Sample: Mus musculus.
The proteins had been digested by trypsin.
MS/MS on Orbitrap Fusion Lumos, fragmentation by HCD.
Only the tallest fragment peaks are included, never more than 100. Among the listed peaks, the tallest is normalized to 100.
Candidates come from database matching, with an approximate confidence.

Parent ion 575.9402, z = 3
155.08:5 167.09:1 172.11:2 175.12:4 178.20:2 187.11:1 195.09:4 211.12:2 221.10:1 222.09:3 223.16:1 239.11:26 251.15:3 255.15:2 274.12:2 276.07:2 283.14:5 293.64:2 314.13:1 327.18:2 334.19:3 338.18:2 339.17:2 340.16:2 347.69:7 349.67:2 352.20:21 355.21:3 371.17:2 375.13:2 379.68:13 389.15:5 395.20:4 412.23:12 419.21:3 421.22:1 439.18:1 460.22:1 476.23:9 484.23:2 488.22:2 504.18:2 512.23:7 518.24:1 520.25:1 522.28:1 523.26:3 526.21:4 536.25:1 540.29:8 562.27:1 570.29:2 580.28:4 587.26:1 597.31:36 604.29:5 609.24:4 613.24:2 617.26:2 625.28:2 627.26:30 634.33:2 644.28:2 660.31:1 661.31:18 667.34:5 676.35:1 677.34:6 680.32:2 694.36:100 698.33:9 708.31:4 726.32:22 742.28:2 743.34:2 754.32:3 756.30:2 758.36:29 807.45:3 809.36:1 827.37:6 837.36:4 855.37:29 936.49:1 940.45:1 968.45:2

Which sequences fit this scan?
THLC(cam)DVEIPGQGPM(ox)R
Reliability: high, 98%
Other candidates: none

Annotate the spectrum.
- y1, 175.12
- y3, 419.21
- y4, 476.23
- y5, 604.29
- y6, 661.31
- y7, 758.36
- y7²⁺, 379.68
- b2, 239.11
- b3, 352.20
- b4, 512.23
- b5, 627.26
- b5²⁺, 314.13
- b6, 726.32
- b7, 855.37
- b8, 968.45
- y3-CH4SO, 355.21
- y4-CH4SO, 412.23
- y5-CH4SO, 540.29
- y5-NH3, 587.26
- y6-CH4SO, 597.31
- y6-NH3, 644.28
- y7-CH4SO, 694.36
- y7-CH4SO²⁺, 347.69
- y7-NH3²⁺, 371.17
- y8-CH4SO, 807.45
- y9-CH4SO, 936.49
- b2-H2O, 221.10
- b3-H2O, 334.19
- b5-H2O, 609.24
- b6-H2O, 708.31
- b7-H2O, 837.36
- a2, 211.12
- a4, 484.23
- a6, 698.33
- a7, 827.37
- a8, 940.45
- int(PG), 155.08
- int(HL-CO), 223.16
- int(HL), 251.15
- int(LC(cam)), 274.12
- int(C(cam)D), 276.07
- int(PGQ), 283.14
- int(PGQG), 340.16
- int(C(cam)DV), 375.13
- int(LC(cam)D), 389.15
- int(LC(cam)DV), 488.22
- int(C(cam)DVE), 504.18
- int(HLC(cam)D), 526.21

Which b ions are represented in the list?
b2, b3, b4, b5, b6, b7 and b8.

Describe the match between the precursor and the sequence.
By calculation the m/z is 575.9398, which means an error of +0.8 ppm.

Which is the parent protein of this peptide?
Deaminated glutathione amidase (Nit1, Q8VDK1), residues 158 to 172.